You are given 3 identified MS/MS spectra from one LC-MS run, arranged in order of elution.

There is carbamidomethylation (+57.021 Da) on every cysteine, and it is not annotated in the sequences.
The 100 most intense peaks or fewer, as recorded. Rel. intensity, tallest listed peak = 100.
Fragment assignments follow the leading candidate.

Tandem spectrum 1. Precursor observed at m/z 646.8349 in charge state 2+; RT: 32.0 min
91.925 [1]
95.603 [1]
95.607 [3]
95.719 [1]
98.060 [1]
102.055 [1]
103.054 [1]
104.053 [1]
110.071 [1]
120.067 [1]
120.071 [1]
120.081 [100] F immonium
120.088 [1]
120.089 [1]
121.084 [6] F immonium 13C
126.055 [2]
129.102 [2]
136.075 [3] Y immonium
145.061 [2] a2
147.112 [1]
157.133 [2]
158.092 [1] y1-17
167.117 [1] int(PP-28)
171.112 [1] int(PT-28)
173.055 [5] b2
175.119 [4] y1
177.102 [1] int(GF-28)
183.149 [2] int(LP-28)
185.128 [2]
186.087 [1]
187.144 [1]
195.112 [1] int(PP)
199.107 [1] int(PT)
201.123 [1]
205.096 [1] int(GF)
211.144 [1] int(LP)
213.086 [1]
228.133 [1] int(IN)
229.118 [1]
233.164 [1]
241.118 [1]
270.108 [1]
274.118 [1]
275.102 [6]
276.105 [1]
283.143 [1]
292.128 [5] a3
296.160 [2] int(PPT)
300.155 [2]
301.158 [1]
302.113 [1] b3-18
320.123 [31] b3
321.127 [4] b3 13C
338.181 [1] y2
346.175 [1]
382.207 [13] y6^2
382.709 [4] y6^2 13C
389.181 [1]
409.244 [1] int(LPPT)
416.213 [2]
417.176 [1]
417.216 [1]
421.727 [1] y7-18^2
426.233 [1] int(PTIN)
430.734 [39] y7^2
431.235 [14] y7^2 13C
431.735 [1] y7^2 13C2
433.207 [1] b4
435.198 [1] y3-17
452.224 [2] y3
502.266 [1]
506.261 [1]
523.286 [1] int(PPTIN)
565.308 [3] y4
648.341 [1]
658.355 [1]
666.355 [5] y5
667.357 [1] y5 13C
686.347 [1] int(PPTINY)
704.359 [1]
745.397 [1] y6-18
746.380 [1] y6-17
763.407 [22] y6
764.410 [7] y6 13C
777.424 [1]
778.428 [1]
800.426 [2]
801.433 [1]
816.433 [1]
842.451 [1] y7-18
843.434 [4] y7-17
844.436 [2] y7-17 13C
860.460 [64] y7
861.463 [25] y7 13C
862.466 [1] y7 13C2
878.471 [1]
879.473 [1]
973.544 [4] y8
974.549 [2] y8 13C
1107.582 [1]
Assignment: DGFLPPTINYR
Confidence in the match: 0.99
Share of listed intensity explained: 88%

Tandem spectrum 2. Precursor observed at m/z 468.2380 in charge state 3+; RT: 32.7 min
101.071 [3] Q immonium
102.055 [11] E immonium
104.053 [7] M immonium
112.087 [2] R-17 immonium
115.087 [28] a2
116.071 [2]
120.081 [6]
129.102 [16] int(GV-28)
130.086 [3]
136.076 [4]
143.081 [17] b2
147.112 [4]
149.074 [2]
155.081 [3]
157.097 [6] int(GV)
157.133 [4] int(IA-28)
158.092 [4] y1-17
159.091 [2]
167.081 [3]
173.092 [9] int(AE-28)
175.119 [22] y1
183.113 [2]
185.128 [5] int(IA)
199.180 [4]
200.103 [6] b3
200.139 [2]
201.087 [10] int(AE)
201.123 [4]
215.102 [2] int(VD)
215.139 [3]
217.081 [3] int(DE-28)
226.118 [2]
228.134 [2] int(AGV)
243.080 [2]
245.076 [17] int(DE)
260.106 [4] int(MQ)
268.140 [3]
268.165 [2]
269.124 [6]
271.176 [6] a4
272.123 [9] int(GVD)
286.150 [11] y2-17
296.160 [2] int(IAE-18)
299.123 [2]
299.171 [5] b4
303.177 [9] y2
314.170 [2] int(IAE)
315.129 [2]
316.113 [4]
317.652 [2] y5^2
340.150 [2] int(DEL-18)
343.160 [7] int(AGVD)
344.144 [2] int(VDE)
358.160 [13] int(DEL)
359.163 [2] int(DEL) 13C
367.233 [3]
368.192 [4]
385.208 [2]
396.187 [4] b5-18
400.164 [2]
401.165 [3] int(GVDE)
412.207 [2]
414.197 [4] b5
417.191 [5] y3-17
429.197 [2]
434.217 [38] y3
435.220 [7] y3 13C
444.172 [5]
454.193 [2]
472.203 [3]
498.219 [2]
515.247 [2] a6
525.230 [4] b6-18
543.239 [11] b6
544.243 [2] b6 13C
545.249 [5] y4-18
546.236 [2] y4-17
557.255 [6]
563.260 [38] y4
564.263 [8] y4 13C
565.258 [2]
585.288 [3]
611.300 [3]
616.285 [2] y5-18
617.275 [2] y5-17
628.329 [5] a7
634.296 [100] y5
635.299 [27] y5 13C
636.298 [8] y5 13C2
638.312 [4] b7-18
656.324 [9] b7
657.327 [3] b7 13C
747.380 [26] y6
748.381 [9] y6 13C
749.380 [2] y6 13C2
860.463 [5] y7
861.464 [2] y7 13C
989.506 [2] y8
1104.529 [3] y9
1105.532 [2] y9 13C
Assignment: AAGVDELIAEMQR
Confidence in the match: 0.99
Share of listed intensity explained: 85%

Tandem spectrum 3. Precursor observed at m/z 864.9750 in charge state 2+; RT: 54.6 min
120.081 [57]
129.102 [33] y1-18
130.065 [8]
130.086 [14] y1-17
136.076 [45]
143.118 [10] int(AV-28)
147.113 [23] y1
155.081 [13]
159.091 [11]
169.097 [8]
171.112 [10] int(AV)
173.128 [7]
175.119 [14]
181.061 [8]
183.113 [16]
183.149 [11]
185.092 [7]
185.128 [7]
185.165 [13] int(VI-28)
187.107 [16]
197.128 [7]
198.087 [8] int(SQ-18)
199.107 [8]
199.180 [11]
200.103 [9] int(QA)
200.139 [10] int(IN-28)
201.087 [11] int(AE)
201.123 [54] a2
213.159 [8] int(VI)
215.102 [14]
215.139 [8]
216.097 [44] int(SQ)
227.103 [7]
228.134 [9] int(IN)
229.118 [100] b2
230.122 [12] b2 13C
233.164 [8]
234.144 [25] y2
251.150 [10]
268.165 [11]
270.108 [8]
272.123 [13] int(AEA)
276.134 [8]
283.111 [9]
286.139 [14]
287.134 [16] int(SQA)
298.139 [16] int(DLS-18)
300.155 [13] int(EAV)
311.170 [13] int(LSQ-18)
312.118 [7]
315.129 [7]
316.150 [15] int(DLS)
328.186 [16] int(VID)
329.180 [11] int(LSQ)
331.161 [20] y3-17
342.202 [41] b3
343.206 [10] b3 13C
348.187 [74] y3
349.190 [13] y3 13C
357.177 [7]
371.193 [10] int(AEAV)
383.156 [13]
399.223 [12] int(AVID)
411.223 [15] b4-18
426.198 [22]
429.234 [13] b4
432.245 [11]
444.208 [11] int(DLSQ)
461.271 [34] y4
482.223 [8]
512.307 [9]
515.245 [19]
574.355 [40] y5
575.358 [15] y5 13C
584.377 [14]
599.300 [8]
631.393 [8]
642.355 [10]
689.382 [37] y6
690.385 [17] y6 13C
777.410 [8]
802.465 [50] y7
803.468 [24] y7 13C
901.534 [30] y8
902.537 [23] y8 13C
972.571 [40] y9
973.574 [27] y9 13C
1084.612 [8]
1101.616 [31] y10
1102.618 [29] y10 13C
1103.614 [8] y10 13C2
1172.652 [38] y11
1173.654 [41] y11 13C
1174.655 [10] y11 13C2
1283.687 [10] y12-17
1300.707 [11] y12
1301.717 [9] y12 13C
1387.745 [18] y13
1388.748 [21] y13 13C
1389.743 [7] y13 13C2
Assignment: IDLSQAEAVIDLINSK
Confidence in the match: 0.99
Share of listed intensity explained: 72%

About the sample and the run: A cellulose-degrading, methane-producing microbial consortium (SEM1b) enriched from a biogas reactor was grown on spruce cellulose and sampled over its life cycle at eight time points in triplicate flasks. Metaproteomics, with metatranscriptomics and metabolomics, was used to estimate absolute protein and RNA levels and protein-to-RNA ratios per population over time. Cells separated from substrate by centrifugation, bead-beating lysis, SDS-PAGE with each lane cut into 16 slices, in-gel trypsin digestion, C18 desalting; nanoLC-MS/MS on Q Exactive, 90 min gradient, data-dependent top-10, label-free quantification. Sample conditions: organism: SEM1b microbial consortium (Ruminiclostridium thermocellum, Coprothermobacter proteolyticus, Methanothermobacter thermautotrophicus and others); material: cells from culture; medium: spruce cellulose medium; time: 18 h. The proteins were cleaved with trypsin. Instrument used: Q Exactive. Fragmentation used: HCD.